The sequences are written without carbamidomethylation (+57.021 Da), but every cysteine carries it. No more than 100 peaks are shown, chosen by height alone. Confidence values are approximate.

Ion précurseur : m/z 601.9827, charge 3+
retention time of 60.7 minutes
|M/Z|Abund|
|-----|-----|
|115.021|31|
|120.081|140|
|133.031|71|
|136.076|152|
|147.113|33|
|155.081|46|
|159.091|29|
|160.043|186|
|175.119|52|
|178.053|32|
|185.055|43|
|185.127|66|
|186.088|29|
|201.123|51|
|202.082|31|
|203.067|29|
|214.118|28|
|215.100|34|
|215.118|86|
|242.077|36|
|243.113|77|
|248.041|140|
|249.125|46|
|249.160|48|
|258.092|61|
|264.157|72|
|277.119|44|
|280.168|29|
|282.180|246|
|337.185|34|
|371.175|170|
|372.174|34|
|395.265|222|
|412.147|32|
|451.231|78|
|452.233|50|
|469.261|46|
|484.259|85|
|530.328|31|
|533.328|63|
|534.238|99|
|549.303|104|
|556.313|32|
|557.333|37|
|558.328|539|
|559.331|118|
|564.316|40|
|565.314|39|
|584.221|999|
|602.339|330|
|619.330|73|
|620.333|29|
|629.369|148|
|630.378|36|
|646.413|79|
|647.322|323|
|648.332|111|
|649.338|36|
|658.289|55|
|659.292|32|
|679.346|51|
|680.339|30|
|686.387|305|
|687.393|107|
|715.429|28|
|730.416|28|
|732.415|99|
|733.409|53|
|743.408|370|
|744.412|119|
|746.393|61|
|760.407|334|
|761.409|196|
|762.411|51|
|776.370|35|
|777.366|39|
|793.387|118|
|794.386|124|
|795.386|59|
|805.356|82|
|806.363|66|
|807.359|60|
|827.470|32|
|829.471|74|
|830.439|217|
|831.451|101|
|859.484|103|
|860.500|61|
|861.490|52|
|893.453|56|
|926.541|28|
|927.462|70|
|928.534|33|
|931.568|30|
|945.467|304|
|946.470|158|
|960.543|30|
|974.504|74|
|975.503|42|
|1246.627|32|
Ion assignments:
136.076: Y immonium
185.055: int DS-H2O
185.127: y1
186.088: int GGA
202.082: int SGG
203.067: int DS
258.092: int PC
282.180: y2
371.175: b3
395.265: y3
484.259: b4
534.238: int PCIY
558.328: y4
559.331: y4+i
619.330: a5
620.333: a5+i
629.369: y5
647.322: b5
686.387: y6
687.393: y6+i
732.415: a6
743.408: y7
744.412: y7+i
746.393: int PCIYLV
760.407: b6
761.409: b6+i
762.411: b6+2i
830.439: y8
927.462: y9-H2O
945.467: y9
946.470: y9+i
974.504: b8
975.503: b8+i
What it could be:
1. LPCIYLVDSGGAYLPR[Label:13C(6)15N(4)] (near certain)
PTMs: a heavy SILAC label on R16
Elemental formula: C76[13C]6H128N16[15N]4O23S
Theoretical neutral mass: 1802.9265 Da
Explained intensity: 50%
From protein: Methylcrotonoyl-CoA carboxylase beta chain, mitochondrial (MCCC2, Q9HCC0)
Protein's organism: Homo sapiens
Order not fixed by the main ion series: L1-C3

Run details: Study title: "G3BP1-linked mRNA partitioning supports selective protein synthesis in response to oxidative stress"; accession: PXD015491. The sample was prepared from Homo sapiens. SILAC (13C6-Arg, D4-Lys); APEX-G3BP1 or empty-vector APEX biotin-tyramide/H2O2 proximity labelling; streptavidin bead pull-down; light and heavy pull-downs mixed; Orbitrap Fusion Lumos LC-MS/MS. Recorded for this sample: strain: PC-3; material: cells; extract: streptavidin pull-down of APEX-biotinylated proteins; silac mix: light empty-vector APEX control and heavy APEX-G3BP1. Digested with trypsin. Spectra were acquired by HCD fragmentation; the instrument was Orbitrap Fusion Lumos.